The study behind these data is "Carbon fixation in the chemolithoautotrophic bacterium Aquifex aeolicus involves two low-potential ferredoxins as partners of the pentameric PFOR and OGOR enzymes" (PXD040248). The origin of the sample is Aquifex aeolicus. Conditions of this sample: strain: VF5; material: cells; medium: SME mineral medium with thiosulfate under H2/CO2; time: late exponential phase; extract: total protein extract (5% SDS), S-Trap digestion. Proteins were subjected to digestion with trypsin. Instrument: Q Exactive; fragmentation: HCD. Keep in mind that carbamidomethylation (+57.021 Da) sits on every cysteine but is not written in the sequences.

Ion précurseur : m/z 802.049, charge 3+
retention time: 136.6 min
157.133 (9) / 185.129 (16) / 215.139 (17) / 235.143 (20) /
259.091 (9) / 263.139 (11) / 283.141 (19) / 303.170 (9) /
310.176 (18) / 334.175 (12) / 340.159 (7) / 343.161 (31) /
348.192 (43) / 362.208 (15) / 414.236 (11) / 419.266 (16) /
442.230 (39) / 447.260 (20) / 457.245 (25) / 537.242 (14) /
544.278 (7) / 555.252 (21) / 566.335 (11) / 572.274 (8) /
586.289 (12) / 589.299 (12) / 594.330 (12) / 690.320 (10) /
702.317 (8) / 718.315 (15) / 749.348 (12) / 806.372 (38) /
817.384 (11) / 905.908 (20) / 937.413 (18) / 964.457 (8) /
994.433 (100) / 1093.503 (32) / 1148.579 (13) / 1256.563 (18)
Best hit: LAYVFPGQGSQYVGMGYEFYK (0.99)
Modified residues: none | Elemental formula: C115H158N24O31S | Bond coverage: 13 of 20 | Protein's organism: Aquifex aeolicus
Interpreted peaks:
a2	157.133
b2	185.129
int YV-CO	235.143
int YV	263.139
int PGQ	283.141
y2	310.176
int AYV	334.175
int PGQG	340.159
b3	348.192
a4	419.266
b4	447.260
y3	457.245
int PGQGSQ	555.252
a5	566.335
y4	586.289
b5	594.330
y5	749.348
y6	806.372
y16^2	905.908
y7	937.413
y8	994.433
y9	1093.503
b11	1148.579
y10	1256.563